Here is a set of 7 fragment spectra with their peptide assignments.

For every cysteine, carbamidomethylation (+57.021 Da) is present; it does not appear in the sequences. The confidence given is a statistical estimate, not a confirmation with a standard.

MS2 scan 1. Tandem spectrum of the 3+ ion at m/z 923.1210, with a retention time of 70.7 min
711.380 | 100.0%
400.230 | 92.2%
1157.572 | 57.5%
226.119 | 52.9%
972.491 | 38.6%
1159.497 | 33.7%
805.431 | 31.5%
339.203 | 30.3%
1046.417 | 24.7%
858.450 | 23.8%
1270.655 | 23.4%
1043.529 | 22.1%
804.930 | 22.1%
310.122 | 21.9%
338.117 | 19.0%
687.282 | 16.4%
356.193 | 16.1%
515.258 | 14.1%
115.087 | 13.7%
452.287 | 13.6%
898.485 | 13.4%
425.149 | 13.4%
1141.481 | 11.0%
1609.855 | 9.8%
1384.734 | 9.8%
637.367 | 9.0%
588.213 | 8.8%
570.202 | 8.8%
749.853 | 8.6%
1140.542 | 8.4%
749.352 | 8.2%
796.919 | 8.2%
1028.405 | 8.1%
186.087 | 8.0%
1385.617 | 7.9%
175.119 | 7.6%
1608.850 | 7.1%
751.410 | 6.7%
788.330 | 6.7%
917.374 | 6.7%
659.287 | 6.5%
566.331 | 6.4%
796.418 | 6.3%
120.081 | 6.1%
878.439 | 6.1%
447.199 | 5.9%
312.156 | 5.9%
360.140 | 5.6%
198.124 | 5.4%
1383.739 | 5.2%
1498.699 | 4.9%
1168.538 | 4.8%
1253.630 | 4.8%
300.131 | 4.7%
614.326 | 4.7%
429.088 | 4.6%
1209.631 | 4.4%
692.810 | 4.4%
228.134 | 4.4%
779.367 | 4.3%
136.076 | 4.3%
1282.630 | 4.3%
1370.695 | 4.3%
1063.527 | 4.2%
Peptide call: (carb)-MYSYVTEELPQLINANFPVDPQR [confident, 99%]
Fragment assignments:
711.380 | 100.0% <y6>
400.230 | 92.2% <y3>
1157.572 | 57.5% <y10>
226.119 | 52.9% <int. PQ>
972.491 | 38.6% <y8>
1159.497 | 33.7% <b9>
805.431 | 31.5% <y14 2+ 13C>
339.203 | 30.3% <int. LPQ>
1046.417 | 24.7% <b8>
858.450 | 23.8% <y7>
1270.655 | 23.4% <y11>
1043.529 | 22.1% <y9>
804.930 | 22.1% <y14 2+>
310.122 | 21.9% <a2>
338.117 | 19.0% <b2>
687.282 | 16.4% <b5>
356.193 | 16.1% <y6 2+>
515.258 | 14.1% <y4>
115.087 | 13.7% <n/a>
452.287 | 13.6% <int. LPQL>
898.485 | 13.4% <n/a>
425.149 | 13.4% <b3>
1141.481 | 11.0% <b9-H2O>
1609.855 | 9.8% <y14 13C>
1384.734 | 9.8% <n/a>
637.367 | 9.0% <int. PQLINA>
588.213 | 8.8% <b4>
570.202 | 8.8% <b4-H2O>
749.853 | 8.6% <n/a>
1140.542 | 8.4% <y10-NH3>
749.352 | 8.2% <n/a>
796.919 | 8.2% <y14-NH3 2+ 13C>
1028.405 | 8.1% <b8-H2O>
186.087 | 8.0% <int. NA>
1385.617 | 7.9% <n/a>
175.119 | 7.6% <y1>
1608.850 | 7.1% <y14>
751.410 | 6.7% <n/a>
788.330 | 6.7% <b6>
917.374 | 6.7% <b7>
659.287 | 6.5% <a5>
566.331 | 6.4% <int. PQLIN>
796.418 | 6.3% <y14-NH3 2+>
120.081 | 6.1% <imm(F)>
878.439 | 6.1% <n/a>
447.199 | 5.9% <int. NANF>
312.156 | 5.9% <int. PVD>
360.140 | 5.6% <int. TEE>
198.124 | 5.4% <int. PQ-CO>
1383.739 | 5.2% <y12>
1498.699 | 4.9% <n/a>
1168.538 | 4.8% <n/a>
1253.630 | 4.8% <y11-NH3>
300.131 | 4.7% <int. NAN>
614.326 | 4.7% <y5>
429.088 | 4.6% <n/a>
1209.631 | 4.4% <n/a>
692.810 | 4.4% <n/a>
228.134 | 4.4% <int. IN>
779.367 | 4.3% <n/a>
136.076 | 4.3% <imm(Y)>
1282.630 | 4.3% <n/a>
1370.695 | 4.3% <n/a>
1063.527 | 4.2% <n/a>

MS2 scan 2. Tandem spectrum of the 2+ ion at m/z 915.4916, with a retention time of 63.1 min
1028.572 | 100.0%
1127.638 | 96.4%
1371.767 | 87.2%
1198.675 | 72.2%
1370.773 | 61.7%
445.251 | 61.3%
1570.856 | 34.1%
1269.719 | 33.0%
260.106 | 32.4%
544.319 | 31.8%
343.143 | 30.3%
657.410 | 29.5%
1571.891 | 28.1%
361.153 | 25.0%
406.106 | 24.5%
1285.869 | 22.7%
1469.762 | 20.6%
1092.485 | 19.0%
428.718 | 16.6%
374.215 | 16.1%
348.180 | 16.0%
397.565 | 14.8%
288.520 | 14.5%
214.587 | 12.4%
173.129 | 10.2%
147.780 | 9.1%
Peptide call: MQTVTAAVEELLVAAQR [confident, 99%]
Fragment assignments:
1028.572 | 100.0% <y9>
1127.638 | 96.4% <y10>
1371.767 | 87.2% <y13 13C>
1198.675 | 72.2% <y11>
1370.773 | 61.7% <y13>
445.251 | 61.3% <y4>
1570.856 | 34.1% <n/a>
1269.719 | 33.0% <y12>
260.106 | 32.4% <b2>
544.319 | 31.8% <y5>
343.143 | 30.3% <b3-H2O>
657.410 | 29.5% <y6>
1571.891 | 28.1% <n/a>
361.153 | 25.0% <b3>
406.106 | 24.5% <n/a>
1285.869 | 22.7% <n/a>
1469.762 | 20.6% <n/a>
1092.485 | 19.0% <n/a>
428.718 | 16.6% <n/a>
374.215 | 16.1% <y3>
348.180 | 16.0% <n/a>
397.565 | 14.8% <n/a>
288.520 | 14.5% <n/a>
214.587 | 12.4% <n/a>
173.129 | 10.2% <n/a>
147.780 | 9.1% <n/a>

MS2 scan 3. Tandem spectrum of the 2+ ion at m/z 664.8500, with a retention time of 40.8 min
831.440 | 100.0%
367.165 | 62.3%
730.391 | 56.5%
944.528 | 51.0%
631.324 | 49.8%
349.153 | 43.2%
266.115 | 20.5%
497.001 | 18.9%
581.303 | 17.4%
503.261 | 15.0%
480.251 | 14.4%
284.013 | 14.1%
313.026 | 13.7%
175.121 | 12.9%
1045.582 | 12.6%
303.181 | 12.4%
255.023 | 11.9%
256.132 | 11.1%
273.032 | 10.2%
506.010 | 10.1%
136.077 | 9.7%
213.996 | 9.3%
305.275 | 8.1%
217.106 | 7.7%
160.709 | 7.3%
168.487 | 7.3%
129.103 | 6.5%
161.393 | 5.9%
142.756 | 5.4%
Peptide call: (ac)-GPSTLTVQAEQR [confident, 99%]
Fragment assignments:
831.440 | 100.0% <y7>
367.165 | 62.3% <b4-H2O>
730.391 | 56.5% <y6>
944.528 | 51.0% <y8>
631.324 | 49.8% <y5>
349.153 | 43.2% <n/a>
266.115 | 20.5% <b3-H2O>
497.001 | 18.9% <n/a>
581.303 | 17.4% <b6-H2O>
503.261 | 15.0% <y4>
480.251 | 14.4% <b5-H2O>
284.013 | 14.1% <n/a>
313.026 | 13.7% <n/a>
175.121 | 12.9% <y1>
1045.582 | 12.6% <y9>
303.181 | 12.4% <y2>
255.023 | 11.9% <n/a>
256.132 | 11.1% <a3>
273.032 | 10.2% <n/a>
506.010 | 10.1% <n/a>
136.077 | 9.7% <n/a>
213.996 | 9.3% <n/a>
305.275 | 8.1% <n/a>
217.106 | 7.7% <n/a>
160.709 | 7.3% <n/a>
168.487 | 7.3% <n/a>
129.103 | 6.5% <n/a>
161.393 | 5.9% <n/a>
142.756 | 5.4% <n/a>

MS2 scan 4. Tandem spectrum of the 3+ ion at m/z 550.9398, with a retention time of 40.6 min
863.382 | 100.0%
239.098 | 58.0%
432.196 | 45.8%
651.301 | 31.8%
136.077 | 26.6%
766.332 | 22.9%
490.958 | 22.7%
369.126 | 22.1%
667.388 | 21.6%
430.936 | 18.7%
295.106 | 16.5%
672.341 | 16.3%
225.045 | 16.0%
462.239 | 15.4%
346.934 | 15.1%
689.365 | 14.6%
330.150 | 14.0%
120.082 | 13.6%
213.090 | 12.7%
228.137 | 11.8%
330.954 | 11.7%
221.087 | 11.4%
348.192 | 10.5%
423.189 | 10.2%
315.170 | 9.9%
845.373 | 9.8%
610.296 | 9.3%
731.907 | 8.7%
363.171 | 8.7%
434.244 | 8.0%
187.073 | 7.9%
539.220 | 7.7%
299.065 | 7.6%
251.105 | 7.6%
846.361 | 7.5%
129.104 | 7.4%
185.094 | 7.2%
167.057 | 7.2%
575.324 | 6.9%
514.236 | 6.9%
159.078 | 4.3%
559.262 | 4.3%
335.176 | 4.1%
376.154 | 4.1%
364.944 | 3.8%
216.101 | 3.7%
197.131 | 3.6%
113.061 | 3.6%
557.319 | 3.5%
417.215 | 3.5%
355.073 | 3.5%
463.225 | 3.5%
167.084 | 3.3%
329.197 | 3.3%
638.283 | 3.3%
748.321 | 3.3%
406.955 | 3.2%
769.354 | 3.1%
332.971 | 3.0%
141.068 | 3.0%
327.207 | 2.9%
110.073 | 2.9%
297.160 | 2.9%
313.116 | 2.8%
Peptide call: FSGAVLNVPDTSDNSK [confident, 99%]
Fragment assignments:
863.382 | 100.0% <y8>
239.098 | 58.0% <n/a>
432.196 | 45.8% <y8 2+>
651.301 | 31.8% <y6>
136.077 | 26.6% <n/a>
766.332 | 22.9% <y7>
490.958 | 22.7% <n/a>
369.126 | 22.1% <n/a>
667.388 | 21.6% <n/a>
430.936 | 18.7% <n/a>
295.106 | 16.5% <n/a>
672.341 | 16.3% <b7-NH3>
225.045 | 16.0% <n/a>
462.239 | 15.4% <b5>
346.934 | 15.1% <n/a>
689.365 | 14.6% <b7>
330.150 | 14.0% <n/a>
120.082 | 13.6% <imm(F)>
213.090 | 12.7% <int. PD>
228.137 | 11.8% <int. LN>
330.954 | 11.7% <n/a>
221.087 | 11.4% <n/a>
348.192 | 10.5% <y3>
423.189 | 10.2% <y8-H2O 2+>
315.170 | 9.9% <int. SGAV>
845.373 | 9.8% <y8-H2O>
610.296 | 9.3% <n/a>
731.907 | 8.7% <n/a>
363.171 | 8.7% <b4>
434.244 | 8.0% <a5>
187.073 | 7.9% <n/a>
539.220 | 7.7% <n/a>
299.065 | 7.6% <n/a>
251.105 | 7.6% <n/a>
846.361 | 7.5% <y8-NH3>
129.104 | 7.4% <y1-H2O>
185.094 | 7.2% <int. PD-CO>
167.057 | 7.2% <n/a>
575.324 | 6.9% <b6>
514.236 | 6.9% <n/a>
159.078 | 4.3% <n/a>
559.262 | 4.3% <n/a>
335.176 | 4.1% <a4>
376.154 | 4.1% <n/a>
364.944 | 3.8% <n/a>
216.101 | 3.7% <int. SGA>
197.131 | 3.6% <int. VP>
113.061 | 3.6% <n/a>
557.319 | 3.5% <b6-H2O>
417.215 | 3.5% <n/a>
355.073 | 3.5% <n/a>
463.225 | 3.5% <y4>
167.084 | 3.3% <n/a>
329.197 | 3.3% <n/a>
638.283 | 3.3% <n/a>
748.321 | 3.3% <y7-H2O>
406.955 | 3.2% <n/a>
769.354 | 3.1% <n/a>
332.971 | 3.0% <n/a>
141.068 | 3.0% <n/a>
327.207 | 2.9% <int. VLN>
110.073 | 2.9% <n/a>
297.160 | 2.9% <n/a>
313.116 | 2.8% <n/a>

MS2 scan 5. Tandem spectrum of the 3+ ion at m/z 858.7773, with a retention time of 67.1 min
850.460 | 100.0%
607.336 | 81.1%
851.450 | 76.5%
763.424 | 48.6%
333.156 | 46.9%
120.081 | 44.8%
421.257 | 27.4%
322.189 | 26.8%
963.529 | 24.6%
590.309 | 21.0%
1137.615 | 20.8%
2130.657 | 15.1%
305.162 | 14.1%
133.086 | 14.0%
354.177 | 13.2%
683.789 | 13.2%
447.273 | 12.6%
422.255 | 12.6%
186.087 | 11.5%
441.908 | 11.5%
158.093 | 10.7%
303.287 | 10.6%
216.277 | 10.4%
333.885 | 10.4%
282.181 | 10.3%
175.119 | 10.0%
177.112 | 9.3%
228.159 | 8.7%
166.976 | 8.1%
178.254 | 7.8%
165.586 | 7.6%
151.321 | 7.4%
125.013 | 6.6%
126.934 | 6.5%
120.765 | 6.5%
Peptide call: NAFASVILFGTNNSSSISGVWVFR as its M+1 isotope [fairly confident, 90%]
Fragment assignments:
850.460 | 100.0% <y7>
607.336 | 81.1% <y4>
851.450 | 76.5% <n/a>
763.424 | 48.6% <y6>
333.156 | 46.9% <b3>
120.081 | 44.8% <imm(F)>
421.257 | 27.4% <y3>
322.189 | 26.8% <y2>
963.529 | 24.6% <b9>
590.309 | 21.0% <y4-NH3>
1137.615 | 20.8% <y10>
2130.657 | 15.1% <n/a>
305.162 | 14.1% <a3>
133.086 | 14.0% <n/a>
354.177 | 13.2% <n/a>
683.789 | 13.2% <n/a>
447.273 | 12.6% <n/a>
422.255 | 12.6% <n/a>
186.087 | 11.5% <b2>
441.908 | 11.5% <n/a>
158.093 | 10.7% <a2>
303.287 | 10.6% <n/a>
216.277 | 10.4% <n/a>
333.885 | 10.4% <n/a>
282.181 | 10.3% <n/a>
175.119 | 10.0% <y1>
177.112 | 9.3% <n/a>
228.159 | 8.7% <n/a>
166.976 | 8.1% <n/a>
178.254 | 7.8% <n/a>
165.586 | 7.6% <n/a>
151.321 | 7.4% <n/a>
125.013 | 6.6% <n/a>
126.934 | 6.5% <n/a>
120.765 | 6.5% <n/a>

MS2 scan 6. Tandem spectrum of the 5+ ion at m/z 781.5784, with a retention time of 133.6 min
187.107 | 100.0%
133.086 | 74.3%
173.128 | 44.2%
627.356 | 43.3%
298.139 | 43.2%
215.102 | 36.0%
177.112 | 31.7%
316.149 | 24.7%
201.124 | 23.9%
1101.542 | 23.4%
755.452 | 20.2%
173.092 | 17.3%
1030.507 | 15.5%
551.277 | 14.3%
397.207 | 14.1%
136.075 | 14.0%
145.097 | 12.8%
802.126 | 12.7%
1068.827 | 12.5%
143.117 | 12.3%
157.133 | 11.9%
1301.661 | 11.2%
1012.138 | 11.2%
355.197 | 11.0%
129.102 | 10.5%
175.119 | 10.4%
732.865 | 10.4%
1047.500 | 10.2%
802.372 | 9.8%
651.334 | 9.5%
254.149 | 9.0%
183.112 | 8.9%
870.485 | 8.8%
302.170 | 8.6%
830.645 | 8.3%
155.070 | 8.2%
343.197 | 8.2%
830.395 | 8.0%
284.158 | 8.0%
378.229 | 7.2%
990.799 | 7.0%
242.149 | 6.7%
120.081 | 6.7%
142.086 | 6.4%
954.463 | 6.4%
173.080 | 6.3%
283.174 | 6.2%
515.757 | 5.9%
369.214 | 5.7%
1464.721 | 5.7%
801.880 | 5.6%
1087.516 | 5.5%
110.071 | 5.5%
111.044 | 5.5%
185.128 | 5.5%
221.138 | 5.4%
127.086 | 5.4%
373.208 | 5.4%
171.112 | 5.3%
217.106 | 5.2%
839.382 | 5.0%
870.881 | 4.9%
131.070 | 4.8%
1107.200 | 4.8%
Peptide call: DVTVTAIGIGDM(ox)FHEKHESENLYSIACDKPQQVR [fairly confident, 90%]
Fragment assignments:
187.107 | 100.0% <a2>
133.086 | 74.3% <n/a>
173.128 | 44.2% <int. VT-CO>
627.356 | 43.3% <y5>
298.139 | 43.2% <b3-H2O>
215.102 | 36.0% <b2>
177.112 | 31.7% <n/a>
316.149 | 24.7% <b3>
201.124 | 23.9% <int. VT>
1101.542 | 23.4% <y9>
755.452 | 20.2% <y6>
173.092 | 17.3% <int. TA>
1030.507 | 15.5% <y8>
551.277 | 14.3% <y9 2+>
397.207 | 14.1% <b4-H2O>
136.075 | 14.0% <imm(Y)>
145.097 | 12.8% <int. TA-CO>
802.126 | 12.7% <n/a>
1068.827 | 12.5% <y27 3+>
143.117 | 12.3% <int. IG-CO>
157.133 | 11.9% <int. AI-CO>
1301.661 | 11.2% <y11>
1012.138 | 11.2% <b27 3+>
355.197 | 11.0% <n/a>
129.102 | 10.5% <n/a>
175.119 | 10.4% <y1>
732.865 | 10.4% <y12 2+>
1047.500 | 10.2% <n/a>
802.372 | 9.8% <n/a>
651.334 | 9.5% <y11 2+>
254.149 | 9.0% <n/a>
183.112 | 8.9% <int. VT-H2O>
870.485 | 8.8% <b9>
302.170 | 8.6% <int. TVT>
830.645 | 8.3% <n/a>
155.070 | 8.2% <n/a>
343.197 | 8.2% <int. TAIG>
830.395 | 8.0% <n/a>
284.158 | 8.0% <int. TVT-H2O>
378.229 | 7.2% <y6 2+>
990.799 | 7.0% <n/a>
242.149 | 6.7% <int. AIG>
120.081 | 6.7% <imm(F)>
142.086 | 6.4% <n/a>
954.463 | 6.4% <y16 2+>
173.080 | 6.3% <n/a>
283.174 | 6.2% <n/a>
515.757 | 5.9% <y8 2+>
369.214 | 5.7% <n/a>
1464.721 | 5.7% <y12>
801.880 | 5.6% <b15 2+>
1087.516 | 5.5% <y18 2+>
110.071 | 5.5% <imm(H)>
111.044 | 5.5% <n/a>
185.128 | 5.5% <int. AI>
221.138 | 5.4% <n/a>
127.086 | 5.4% <n/a>
373.208 | 5.4% <int. TVTA>
171.112 | 5.3% <int. IG>
217.106 | 5.2% <n/a>
839.382 | 5.0% <n/a>
870.881 | 4.9% <n/a>
131.070 | 4.8% <n/a>
1107.200 | 4.8% <n/a>

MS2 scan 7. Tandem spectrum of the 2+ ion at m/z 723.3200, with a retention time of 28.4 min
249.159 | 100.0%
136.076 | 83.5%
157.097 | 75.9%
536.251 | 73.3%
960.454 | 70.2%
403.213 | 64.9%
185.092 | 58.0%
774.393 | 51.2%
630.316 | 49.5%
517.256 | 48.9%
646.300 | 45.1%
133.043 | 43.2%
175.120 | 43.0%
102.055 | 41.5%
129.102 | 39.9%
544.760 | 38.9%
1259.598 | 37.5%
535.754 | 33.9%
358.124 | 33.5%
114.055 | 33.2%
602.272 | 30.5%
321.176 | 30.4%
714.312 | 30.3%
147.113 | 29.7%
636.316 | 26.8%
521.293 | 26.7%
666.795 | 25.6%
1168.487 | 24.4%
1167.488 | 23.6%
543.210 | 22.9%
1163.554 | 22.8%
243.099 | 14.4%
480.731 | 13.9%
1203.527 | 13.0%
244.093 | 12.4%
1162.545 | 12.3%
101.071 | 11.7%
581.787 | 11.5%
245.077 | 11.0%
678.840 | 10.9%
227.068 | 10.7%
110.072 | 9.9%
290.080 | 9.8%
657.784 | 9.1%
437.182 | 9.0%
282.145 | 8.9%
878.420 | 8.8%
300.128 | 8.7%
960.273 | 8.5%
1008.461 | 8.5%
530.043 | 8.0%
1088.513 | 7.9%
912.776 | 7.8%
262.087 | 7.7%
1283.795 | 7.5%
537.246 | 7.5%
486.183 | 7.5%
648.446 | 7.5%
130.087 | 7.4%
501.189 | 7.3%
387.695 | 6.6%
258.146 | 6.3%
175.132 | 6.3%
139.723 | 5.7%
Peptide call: (carb)-AQDQGEKENPMR [fairly confident, 90%]
Fragment assignments:
249.159 | 100.0% <n/a>
136.076 | 83.5% <n/a>
157.097 | 75.9% <n/a>
536.251 | 73.3% <y9-NH3 2+>
960.454 | 70.2% <y8>
403.213 | 64.9% <y3>
185.092 | 58.0% <n/a>
774.393 | 51.2% <y6>
630.316 | 49.5% <n/a>
517.256 | 48.9% <y4>
646.300 | 45.1% <y5>
133.043 | 43.2% <n/a>
175.120 | 43.0% <y1>
102.055 | 41.5% <imm(E)>
129.102 | 39.9% <n/a>
544.760 | 38.9% <y9 2+>
1259.598 | 37.5% <n/a>
535.754 | 33.9% <y9-H2O 2+>
358.124 | 33.5% <n/a>
114.055 | 33.2% <n/a>
602.272 | 30.5% <y10 2+>
321.176 | 30.4% <n/a>
714.312 | 30.3% <prec-H2O 2+>
147.113 | 29.7% <n/a>
636.316 | 26.8% <n/a>
521.293 | 26.7% <n/a>
666.795 | 25.6% <n/a>
1168.487 | 24.4% <n/a>
1167.488 | 23.6% <n/a>
543.210 | 22.9% <b5>
1163.554 | 22.8% <n/a>
243.099 | 14.4% <n/a>
480.731 | 13.9% <y8 2+>
1203.527 | 13.0% <y10>
244.093 | 12.4% <n/a>
1162.545 | 12.3% <n/a>
101.071 | 11.7% <imm(Q)>
581.787 | 11.5% <n/a>
245.077 | 11.0% <n/a>
678.840 | 10.9% <n/a>
227.068 | 10.7% <n/a>
110.072 | 9.9% <n/a>
290.080 | 9.8% <n/a>
657.784 | 9.1% <y11-NH3 2+>
437.182 | 9.0% <n/a>
282.145 | 8.9% <n/a>
878.420 | 8.8% <n/a>
300.128 | 8.7% <n/a>
960.273 | 8.5% <n/a>
1008.461 | 8.5% <n/a>
530.043 | 8.0% <n/a>
1088.513 | 7.9% <y9>
912.776 | 7.8% <n/a>
262.087 | 7.7% <n/a>
1283.795 | 7.5% <n/a>
537.246 | 7.5% <n/a>
486.183 | 7.5% <n/a>
648.446 | 7.5% <n/a>
130.087 | 7.4% <n/a>
501.189 | 7.3% <n/a>
387.695 | 6.6% <y6 2+>
258.146 | 6.3% <n/a>
175.132 | 6.3% <n/a>
139.723 | 5.7% <n/a>

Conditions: Biological source: Homo sapiens. The enzyme used for digestion was trypsin. The technique used to fragment the peptides was HCD.